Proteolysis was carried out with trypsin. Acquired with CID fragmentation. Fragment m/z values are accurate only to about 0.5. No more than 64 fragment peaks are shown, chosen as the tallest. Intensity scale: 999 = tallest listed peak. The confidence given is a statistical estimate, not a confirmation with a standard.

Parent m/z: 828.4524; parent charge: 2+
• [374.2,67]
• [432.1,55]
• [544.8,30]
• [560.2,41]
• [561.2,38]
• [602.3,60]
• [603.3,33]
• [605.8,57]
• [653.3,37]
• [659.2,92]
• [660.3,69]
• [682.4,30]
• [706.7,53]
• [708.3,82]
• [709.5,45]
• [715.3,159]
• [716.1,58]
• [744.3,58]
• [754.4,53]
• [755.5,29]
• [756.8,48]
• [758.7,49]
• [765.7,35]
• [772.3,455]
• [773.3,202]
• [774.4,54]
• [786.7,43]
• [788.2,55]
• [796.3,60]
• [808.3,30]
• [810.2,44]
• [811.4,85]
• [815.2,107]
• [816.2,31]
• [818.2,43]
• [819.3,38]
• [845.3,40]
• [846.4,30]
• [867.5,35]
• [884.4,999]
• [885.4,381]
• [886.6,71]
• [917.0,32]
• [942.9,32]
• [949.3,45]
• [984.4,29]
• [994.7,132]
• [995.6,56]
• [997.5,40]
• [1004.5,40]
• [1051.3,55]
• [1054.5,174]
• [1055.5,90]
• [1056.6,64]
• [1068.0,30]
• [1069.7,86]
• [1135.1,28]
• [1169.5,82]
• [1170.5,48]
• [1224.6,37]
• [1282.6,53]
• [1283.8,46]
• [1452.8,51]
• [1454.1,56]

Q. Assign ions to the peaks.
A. 432.1 -> y4 | 560.2 -> y5 | 884.4 -> y8 | 997.5 -> y9 | 1054.5 -> y10 | 1169.5 -> y11 | 1282.6 -> y12 | 715.3 -> y13^2+ | 374.2 -> b3 | 602.3 -> b5 | 659.2 -> b6 | 772.3 -> b7 | 1224.6 -> b11 | 1452.8 -> b13 | 867.5 -> y8-NH3 | 754.4 -> b7-H2O | 755.5 -> b7-H2O isotope | 773.3 -> b7 isotope | 885.4 -> y8 isotope | 1055.5 -> y10 isotope | 1170.5 -> y11 isotope | 1283.8 -> y12 isotope

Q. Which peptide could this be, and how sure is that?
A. ILM(+15.99)LDGLPNLQDLGK
ID confidence: confident, 99%
Could also be: nothing close

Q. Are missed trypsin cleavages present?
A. It has none.

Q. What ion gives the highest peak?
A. m/z 884.4 is identified as y8, representing the last 8 residues (PNLQDLGK), charge 1+.

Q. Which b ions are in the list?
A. b3, b5, b6, b7, b11 and b13.

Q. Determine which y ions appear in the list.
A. y4, y5, y8, y9, y10, y11, y12 and y13.